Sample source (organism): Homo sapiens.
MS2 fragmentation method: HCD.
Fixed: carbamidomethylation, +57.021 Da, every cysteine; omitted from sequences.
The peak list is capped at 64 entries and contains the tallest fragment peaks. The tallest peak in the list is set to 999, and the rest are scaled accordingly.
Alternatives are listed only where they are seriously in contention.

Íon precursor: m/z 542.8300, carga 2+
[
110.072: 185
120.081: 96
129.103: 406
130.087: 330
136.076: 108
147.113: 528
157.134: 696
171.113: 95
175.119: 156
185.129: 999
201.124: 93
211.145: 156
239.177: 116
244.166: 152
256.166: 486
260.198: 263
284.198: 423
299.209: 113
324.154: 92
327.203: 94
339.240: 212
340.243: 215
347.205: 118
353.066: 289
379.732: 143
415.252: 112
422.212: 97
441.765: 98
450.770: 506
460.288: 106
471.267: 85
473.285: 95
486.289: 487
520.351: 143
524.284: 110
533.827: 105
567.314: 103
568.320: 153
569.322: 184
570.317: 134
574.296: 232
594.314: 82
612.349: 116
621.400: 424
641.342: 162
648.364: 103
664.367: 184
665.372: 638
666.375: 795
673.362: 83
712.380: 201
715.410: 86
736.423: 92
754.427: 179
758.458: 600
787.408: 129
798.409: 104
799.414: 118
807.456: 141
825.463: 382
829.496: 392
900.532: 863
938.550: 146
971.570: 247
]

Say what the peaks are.
147.113 = y1+, 260.198 = y2+, 520.351 = y4+, 621.400 = y5+, 758.458 = y6+, 379.732 = y6++, 829.496 = y7+, 415.252 = y7++, 900.532 = y8+, 450.770 = y8++, 971.570 = y9+, 486.289 = y9++, 185.129 = b2+, 256.166 = b3+, 327.203 = b4+, 712.380 = b7+, 825.463 = b8+, 938.550 = b9+, 129.103 = y1-H2O+, 130.087 = y1-NH3+, 441.765 = y8-H2O++, 807.456 = b8-H2O+, 157.134 = a2+, 299.209 = a4+, 533.827 = precursor-H2O++, 110.072 = imm(H), 120.081 = imm(F)

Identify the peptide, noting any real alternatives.
IAAAHTFLLK
Estimated confidence: confident
Alternative assignments: nothing close

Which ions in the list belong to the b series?
b2, b3, b4, b7, b8 and b9.

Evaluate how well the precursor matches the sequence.
Expected m/z 542.8293; deviation +1.3 ppm.